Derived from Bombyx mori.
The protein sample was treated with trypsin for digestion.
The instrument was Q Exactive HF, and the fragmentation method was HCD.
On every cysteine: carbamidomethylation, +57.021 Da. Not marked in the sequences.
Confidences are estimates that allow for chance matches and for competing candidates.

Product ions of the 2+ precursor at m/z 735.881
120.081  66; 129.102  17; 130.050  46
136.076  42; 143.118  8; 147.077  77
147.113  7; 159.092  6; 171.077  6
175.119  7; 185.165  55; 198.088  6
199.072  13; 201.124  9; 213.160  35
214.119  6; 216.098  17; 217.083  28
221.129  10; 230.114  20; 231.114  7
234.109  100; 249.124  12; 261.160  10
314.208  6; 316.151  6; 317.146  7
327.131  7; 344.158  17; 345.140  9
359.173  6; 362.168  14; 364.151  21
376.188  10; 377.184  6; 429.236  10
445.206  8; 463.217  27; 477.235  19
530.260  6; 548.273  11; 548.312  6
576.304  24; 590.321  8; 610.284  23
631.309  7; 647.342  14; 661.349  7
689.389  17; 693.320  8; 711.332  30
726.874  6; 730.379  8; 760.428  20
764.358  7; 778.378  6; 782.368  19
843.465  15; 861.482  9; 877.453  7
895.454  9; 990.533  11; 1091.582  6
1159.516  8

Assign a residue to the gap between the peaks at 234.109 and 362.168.
Measured gap 128.059 versus residue mass 128.059: a match to glutamine (Q).

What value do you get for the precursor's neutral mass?
1469.747 Da [(m/z − 1.00728) × 2].

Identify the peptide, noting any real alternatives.
IVTDFLATFTQSQ
Confidence: firm, 99%
Next best: n/a

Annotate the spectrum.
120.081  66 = imm F; 129.102  17 = ?; 130.050  46 = y1-17
136.076  42 = ?; 143.118  8 = ?; 147.077  77 = y1
147.113  7 = ?; 159.092  6 = ?; 171.077  6 = ?
175.119  7 = ?; 185.165  55 = a2; 198.088  6 = ?
199.072  13 = ?; 201.124  9 = internal VT; 213.160  35 = b2
214.119  6 = ?; 216.098  17 = y2-18; 217.083  28 = y2-17
221.129  10 = internal TF-28; 230.114  20 = internal TQ; 231.114  7 = internal TF-18
234.109  100 = y2; 249.124  12 = internal TF; 261.160  10 = internal FL
314.208  6 = b3; 316.151  6 = internal VTD; 317.146  7 = internal TQS
327.131  7 = ?; 344.158  17 = y3-18; 345.140  9 = y3-17
359.173  6 = internal FTQ-18; 362.168  14 = y3; 364.151  21 = internal TDF
376.188  10 = internal DFL; 377.184  6 = internal FTQ; 429.236  10 = b4
445.206  8 = y4-18; 463.217  27 = y4; 477.235  19 = internal TDFL
530.260  6 = ?; 548.273  11 = ?; 548.312  6 = a5
576.304  24 = b5; 590.321  8 = ?; 610.284  23 = y5
631.309  7 = ?; 647.342  14 = ?; 661.349  7 = ?
689.389  17 = b6; 693.320  8 = y6-18; 711.332  30 = y6
726.874  6 = prec-18^2+; 730.379  8 = ?; 760.428  20 = b7
764.358  7 = y7-18; 778.378  6 = ?; 782.368  19 = y7
843.465  15 = b8-18; 861.482  9 = b8; 877.453  7 = y8-18
895.454  9 = y8; 990.533  11 = b9-18; 1091.582  6 = b10-18
1159.516  8 = ?

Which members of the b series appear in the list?
b2, b3, b4, b5, b6, b7 and b8.

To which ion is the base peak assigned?
Ion: y2. m/z: 234.109. Corresponds to the last 2 residues (SQ), charge 1+.

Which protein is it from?
ATP synthase subunit alpha (692926, Q2F5T3), residues 541 to 553.